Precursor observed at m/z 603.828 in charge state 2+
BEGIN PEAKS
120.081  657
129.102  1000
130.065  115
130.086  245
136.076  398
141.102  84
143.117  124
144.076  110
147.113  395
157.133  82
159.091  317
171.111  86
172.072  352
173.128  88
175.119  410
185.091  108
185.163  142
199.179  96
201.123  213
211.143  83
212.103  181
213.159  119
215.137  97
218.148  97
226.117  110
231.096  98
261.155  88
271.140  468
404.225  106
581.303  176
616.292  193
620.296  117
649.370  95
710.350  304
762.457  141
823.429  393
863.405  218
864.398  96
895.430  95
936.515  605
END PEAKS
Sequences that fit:
1) NGVLLESFATR (prob. 99%)
Calculated monoisotopic mass: 1205.6404 Da
Matched peaks: 175.119 [y1], 581.303 [y5], 710.350 [y6], 823.429 [y7], 936.515 [y8], 172.072 [b2], 271.140 [b3], 144.076 [a2], 120.081 [imm. F]

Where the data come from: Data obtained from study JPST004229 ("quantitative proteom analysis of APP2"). Sampled organism(s): Arabidopsis thaliana. The proteins underwent trypsin digestion. Precursors were fragmented using HCD; instrument: Orbitrap Exploris 480.